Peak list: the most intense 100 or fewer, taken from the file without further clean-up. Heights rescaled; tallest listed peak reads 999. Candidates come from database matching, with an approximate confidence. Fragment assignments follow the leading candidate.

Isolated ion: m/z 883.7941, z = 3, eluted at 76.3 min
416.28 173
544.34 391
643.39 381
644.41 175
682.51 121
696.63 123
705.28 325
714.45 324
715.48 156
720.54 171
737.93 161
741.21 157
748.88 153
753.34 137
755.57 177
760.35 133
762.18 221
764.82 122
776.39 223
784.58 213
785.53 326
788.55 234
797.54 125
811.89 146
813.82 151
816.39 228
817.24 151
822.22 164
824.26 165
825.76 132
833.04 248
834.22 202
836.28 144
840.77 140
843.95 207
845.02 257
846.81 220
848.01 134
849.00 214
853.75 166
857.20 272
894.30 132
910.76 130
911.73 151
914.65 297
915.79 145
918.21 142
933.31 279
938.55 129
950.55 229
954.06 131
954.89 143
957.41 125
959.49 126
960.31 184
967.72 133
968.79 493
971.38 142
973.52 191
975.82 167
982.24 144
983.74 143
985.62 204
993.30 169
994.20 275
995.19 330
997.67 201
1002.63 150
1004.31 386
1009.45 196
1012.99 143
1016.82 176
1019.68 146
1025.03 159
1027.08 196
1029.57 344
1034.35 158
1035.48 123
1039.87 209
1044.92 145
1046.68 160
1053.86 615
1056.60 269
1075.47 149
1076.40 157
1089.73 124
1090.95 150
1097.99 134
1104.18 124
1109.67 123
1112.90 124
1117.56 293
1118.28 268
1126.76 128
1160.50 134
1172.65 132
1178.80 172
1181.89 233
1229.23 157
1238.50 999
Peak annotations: 416.28 (y3 +QLR); 544.34 (y4 +Q); 643.39 (y5 +V); 714.45 (y6 +A); 785.53 (y7 +A); 985.62 (y9 +AE); 1056.60 (y10 +A); 720.54 (y15^2+); 705.28 (b14^2+); 762.18 (b15^2+ +I); 797.54 (b16^2+ +A); 833.04 (b17^2+ +A); 968.79 (b20^2+ +AEA); 1004.31 (b21^2+ +A); 1053.86 (b22^2+ +V); 1117.56 (b23^2+ +Q); 1238.50 (b25^2+ +QL); 1109.67 (y11-H2O); 995.19 (b21-H2O^2+); 1181.89 (y23^2+ or b24^2+); 644.41 (y5 iso1); 715.48 (y6 iso1)
Interpretation: TSVAQTH(+57.02)LEDAGAAIAAAEAAVQQLR [0.25]; alternatively (+57.02)-TSVAQTHLEDAGAAIAAAEAAVQQLR [0.15]; alternatively TSVAQTHLED(+57.02)AGAAIAAAEAAVQQLR [0.10]; alternatively TSVAQTHLE(+57.02)DAGAAIAAAEAAVQQLR [0.10]

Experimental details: The study covers Mus musculus and Rattus norvegicus. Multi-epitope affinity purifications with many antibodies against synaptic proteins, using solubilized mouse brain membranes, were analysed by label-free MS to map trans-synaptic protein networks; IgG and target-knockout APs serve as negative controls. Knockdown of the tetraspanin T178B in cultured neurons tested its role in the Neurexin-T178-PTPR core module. The sample: material: brain membrane fraction; treatment: affinity purification with anti-RTN4R; method: Orbitrap Elite, CID top10. Protease: trypsin. Expect fragment mass errors of up to 0.5 m/z.